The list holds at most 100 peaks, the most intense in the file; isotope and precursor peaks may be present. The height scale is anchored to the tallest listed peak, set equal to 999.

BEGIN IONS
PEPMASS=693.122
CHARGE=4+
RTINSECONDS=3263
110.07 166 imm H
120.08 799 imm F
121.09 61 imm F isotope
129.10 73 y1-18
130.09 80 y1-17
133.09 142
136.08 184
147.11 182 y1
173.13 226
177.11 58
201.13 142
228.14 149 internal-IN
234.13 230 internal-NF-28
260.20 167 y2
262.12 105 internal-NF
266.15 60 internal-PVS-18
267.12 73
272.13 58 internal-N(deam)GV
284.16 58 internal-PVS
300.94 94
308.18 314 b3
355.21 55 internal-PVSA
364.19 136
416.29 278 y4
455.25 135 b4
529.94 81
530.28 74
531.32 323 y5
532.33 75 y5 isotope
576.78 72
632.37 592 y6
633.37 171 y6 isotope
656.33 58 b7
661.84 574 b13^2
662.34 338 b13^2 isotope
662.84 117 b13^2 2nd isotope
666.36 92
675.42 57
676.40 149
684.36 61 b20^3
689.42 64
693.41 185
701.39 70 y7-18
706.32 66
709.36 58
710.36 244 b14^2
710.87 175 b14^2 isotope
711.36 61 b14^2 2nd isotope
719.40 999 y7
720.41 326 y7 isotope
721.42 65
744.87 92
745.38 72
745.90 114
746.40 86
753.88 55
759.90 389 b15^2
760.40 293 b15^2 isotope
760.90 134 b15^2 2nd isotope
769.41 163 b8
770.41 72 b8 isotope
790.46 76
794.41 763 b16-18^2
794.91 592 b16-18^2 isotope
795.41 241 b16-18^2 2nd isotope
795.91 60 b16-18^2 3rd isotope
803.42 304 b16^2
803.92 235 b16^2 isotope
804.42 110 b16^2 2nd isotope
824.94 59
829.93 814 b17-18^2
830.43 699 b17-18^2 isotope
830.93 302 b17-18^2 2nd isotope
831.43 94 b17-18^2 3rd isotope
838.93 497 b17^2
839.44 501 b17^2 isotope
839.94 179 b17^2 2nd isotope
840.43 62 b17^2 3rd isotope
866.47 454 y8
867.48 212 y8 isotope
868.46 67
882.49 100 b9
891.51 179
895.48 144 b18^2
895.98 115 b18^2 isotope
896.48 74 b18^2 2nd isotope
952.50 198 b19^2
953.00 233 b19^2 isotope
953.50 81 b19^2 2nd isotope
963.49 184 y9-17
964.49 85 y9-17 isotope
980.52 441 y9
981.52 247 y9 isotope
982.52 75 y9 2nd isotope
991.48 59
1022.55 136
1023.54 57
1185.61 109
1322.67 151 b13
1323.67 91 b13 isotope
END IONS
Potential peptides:
  VAHFGSGILTSHDPVSAINFSTN(deam)GVIK	0.99
Mods: deamidation on N23; Formula: C124H193N33O39; Cleavages seen: 18 of 26; Protein match: Component of an iron-sulfur oxidase (lutB, A0A1D2KNF7); Protein positions: 424-450; Protein's organism: Brochothrix thermosphacta; Measured neutral mass: 2768.459 Da; Order not shown by the fragments: V1-H3, G5-G7, T10-D13, G24-V25

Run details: Experimental condition: material: bacterial cells; medium: meat simulation medium; time: exponential growth phase. Enzyme: trypsin. Spectra were recorded on Q Exactive HF-X using HCD fragmentation.